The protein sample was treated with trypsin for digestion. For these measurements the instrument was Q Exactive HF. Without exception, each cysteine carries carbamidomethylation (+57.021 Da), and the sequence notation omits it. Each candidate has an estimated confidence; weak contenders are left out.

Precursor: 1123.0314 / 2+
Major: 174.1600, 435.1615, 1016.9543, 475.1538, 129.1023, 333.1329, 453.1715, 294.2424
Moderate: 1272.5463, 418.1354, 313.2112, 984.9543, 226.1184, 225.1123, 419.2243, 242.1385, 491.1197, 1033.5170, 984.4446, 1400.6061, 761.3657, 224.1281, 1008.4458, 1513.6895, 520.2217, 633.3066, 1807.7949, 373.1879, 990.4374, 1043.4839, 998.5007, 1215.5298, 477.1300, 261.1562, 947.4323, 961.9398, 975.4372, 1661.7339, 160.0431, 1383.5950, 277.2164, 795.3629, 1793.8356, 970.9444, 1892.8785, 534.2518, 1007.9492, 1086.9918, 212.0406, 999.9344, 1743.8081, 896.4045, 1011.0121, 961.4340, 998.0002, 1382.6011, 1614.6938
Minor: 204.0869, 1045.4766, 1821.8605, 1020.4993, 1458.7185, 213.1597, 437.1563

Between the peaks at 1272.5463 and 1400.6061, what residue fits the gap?
The gap comes to 128.0598. The residue that fits is glutamine (Q), residue mass 128.0586.

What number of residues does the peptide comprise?
A total of 21 residues.

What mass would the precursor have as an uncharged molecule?
Computed: 2244.048 Da. Method: (m/z − 1.00728) × 2.

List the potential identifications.
VIPQFM[Oxidation]LQGGDFTNFN[Deamidated]GTGGK (confidence 98%)

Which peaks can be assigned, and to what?
m/z 261.1562: y3
m/z 419.2243: y5
m/z 534.2518: y6
m/z 795.3629: y8
m/z 896.4045: y9
m/z 1043.4839: y10
m/z 1215.5298: y12
m/z 1272.5463: y13
m/z 1400.6061: y14
m/z 1513.6895: y15
m/z 1807.7949: y17
m/z 1016.9543: y19 2+
m/z 213.1597: b2
m/z 129.1023: y1-H2O
m/z 1382.6011: y14-H2O
m/z 984.9543: y19-CH4SO 2+
m/z 1007.9492: y19-H2O 2+
m/z 1008.4458: y19-NH3 2+
m/z 373.1879: PQF internal
m/z 520.2217: PQFM[Oxidation] internal
m/z 633.3066: PQFM[Oxidation]L internal
m/z 761.3657: PQFM[Oxidation]LQ internal
m/z 1383.5950: y14-H2O M+1

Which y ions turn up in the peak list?
y3, y5, y6, y8, y9, y10, y12, y13, y14, y15, y17 and y19.

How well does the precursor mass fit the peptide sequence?
The calculated m/z is 1123.0333, so the error is -1.7 ppm.